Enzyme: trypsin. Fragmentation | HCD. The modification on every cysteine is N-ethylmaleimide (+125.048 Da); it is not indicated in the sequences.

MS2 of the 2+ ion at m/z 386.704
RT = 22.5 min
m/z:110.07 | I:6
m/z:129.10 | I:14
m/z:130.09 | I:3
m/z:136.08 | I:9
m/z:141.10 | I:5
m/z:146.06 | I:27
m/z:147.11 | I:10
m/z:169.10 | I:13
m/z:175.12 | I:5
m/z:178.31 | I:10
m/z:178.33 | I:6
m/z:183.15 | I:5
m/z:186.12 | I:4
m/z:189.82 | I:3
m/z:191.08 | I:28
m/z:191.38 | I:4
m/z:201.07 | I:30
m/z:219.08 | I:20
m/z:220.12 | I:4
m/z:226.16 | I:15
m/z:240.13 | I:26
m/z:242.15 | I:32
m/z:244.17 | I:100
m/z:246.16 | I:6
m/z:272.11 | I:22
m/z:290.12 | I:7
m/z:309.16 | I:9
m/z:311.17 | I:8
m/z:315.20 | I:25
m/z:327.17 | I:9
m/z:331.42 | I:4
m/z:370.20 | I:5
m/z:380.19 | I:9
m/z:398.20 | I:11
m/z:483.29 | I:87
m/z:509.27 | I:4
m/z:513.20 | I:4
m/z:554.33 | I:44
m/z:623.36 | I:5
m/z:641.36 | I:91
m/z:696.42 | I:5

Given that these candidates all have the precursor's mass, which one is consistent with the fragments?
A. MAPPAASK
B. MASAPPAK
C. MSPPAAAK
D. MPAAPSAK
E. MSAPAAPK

E
The counts of b and y ions that match are 2 for A, 6 for B, 4 for C, 2 for D and 9 for E.

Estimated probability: 0.99
Ion assignments: 147.11 is y1, 244.17 is y2, 315.20 is y3, 483.29 is y5, 242.15 is y5++, 554.33 is y6, 641.36 is y7, 219.08 is b2, 290.12 is b3, 129.10 is y1-H2O, 130.09 is y1-NH3, 226.16 is y2-H2O, 623.36 is y7-H2O, 201.07 is b2-H2O, 272.11 is b3-H2O, 191.08 is a2, 141.10 is AP-CO internal, 169.10 is AP internal, 240.13 is APA internal, 311.17 is APAA internal, 327.17 is SAPA internal